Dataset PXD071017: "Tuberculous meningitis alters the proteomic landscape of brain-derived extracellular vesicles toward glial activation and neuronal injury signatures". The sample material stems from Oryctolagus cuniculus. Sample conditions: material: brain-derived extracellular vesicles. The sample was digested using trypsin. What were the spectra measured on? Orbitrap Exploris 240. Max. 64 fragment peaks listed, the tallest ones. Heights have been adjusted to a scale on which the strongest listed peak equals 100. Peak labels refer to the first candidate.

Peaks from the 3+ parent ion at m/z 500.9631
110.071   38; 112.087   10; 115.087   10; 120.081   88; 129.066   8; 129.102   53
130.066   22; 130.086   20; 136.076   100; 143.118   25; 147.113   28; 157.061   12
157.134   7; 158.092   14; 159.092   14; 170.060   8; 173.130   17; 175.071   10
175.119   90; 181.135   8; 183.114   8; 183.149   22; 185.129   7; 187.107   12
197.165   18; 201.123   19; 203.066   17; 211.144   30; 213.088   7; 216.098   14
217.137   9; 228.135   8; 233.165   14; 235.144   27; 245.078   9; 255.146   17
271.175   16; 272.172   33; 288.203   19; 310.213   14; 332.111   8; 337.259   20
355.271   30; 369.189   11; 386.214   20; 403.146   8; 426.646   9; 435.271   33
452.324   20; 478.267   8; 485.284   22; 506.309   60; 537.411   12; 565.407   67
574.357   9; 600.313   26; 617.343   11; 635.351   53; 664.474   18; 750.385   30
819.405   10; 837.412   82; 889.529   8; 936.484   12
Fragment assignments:
175.119,y1 +R
288.203,y2 +I
435.271,y3 +F
506.309,y4 +A
635.351,y5 +E
750.385,y6 +D
837.412,y7 +S
936.484,y8 +V
355.271,b3 +KLL
452.324,b4 +P
565.407,b5 +L
664.474,b6 +V
158.092,y1-NH3
271.175,y2-NH3
617.343,y5-H2O
819.405,y7-H2O
337.259,b3-H2O
537.411,a5
175.071,int. SD-CO
183.149,int. LP-CO
187.107,int. VS
203.066,int. SD
211.144,int. LP
245.078,int. DE
310.213,int. PLV
332.111,int. SDE
403.146,int. SDEA
112.087,imm(R-NH3)
120.081,imm(F)
Candidates:
- KLLPLVSDEAFIR [firm, 99%]
Mods: none
Calculated mass: 1499.8712 Da
Precursor mass error: -2.5 ppm
Bond coverage: 10 of 12
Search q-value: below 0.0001
Taxon: Oryctolagus cuniculus